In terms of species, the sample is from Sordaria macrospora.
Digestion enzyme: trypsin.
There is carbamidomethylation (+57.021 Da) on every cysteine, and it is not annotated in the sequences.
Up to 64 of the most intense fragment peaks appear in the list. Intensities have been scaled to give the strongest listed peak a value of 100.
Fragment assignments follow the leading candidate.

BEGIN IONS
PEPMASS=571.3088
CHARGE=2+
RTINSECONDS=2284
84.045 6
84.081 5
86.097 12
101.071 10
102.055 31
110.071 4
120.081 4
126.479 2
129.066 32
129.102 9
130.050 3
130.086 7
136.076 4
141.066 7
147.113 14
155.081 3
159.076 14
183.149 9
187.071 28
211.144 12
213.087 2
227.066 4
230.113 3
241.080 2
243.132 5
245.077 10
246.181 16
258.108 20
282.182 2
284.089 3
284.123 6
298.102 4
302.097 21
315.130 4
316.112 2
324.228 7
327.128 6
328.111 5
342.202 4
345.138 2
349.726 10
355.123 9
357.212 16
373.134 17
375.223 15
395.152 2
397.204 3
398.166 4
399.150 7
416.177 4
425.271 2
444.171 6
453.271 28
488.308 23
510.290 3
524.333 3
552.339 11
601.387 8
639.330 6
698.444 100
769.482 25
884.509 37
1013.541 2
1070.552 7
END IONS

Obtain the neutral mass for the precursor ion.
The value is 1140.603 Da, the product of (m/z − 1.00728) and 2.

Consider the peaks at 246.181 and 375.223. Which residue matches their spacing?
The gap comes to 129.042. The residue that fits is glutamate (E), residue mass 129.043.

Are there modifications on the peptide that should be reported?
None to report.

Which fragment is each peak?
84.045 is imm(E-H2O) | 84.081 is imm(K-NH3) | 86.097 is imm(L/I) | 101.071 is a2 | 102.055 is imm(E) | 129.066 is b2 | 129.102 is y1-H2O | 130.086 is y1-NH3 | 147.113 is y1 | 159.076 is int GE-CO | 183.149 is int PI-CO | 187.071 is int GE | 211.144 is int PI | 227.066 is int ED-H2O | 230.113 is a3 | 243.132 is int IE | 245.077 is int ED | 246.181 is y2 | 258.108 is b3 | 282.182 is int API | 284.089 is int GED-H2O | 284.123 is int DAP | 298.102 is int EDA-H2O | 302.097 is int GED | 316.112 is int EDA | 324.228 is int PII | 342.202 is int IEV | 345.138 is a4 | 349.726 is y6^2 | 355.123 is b4-H2O | 357.212 is y3-H2O | 373.134 is b4 | 375.223 is y3 | 416.177 is a5 | 444.171 is b5 | 453.271 is int PIIE | 488.308 is y4 | 552.339 is int PIIEV | 601.387 is y5 | 698.444 is y6 | 769.482 is y7 | 884.509 is y8

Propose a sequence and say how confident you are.
#1 AGEDAPIIEVK [confident]

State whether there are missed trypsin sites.
None were missed.

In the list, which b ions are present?
b2, b3, b4 and b5.

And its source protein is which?
Ribosome biogenesis regulatory protein (SMACR_08044, A0A8S8ZLT5), residues 151 to 161.

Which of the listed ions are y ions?
y1, y2, y3, y4, y5, y6, y7 and y8.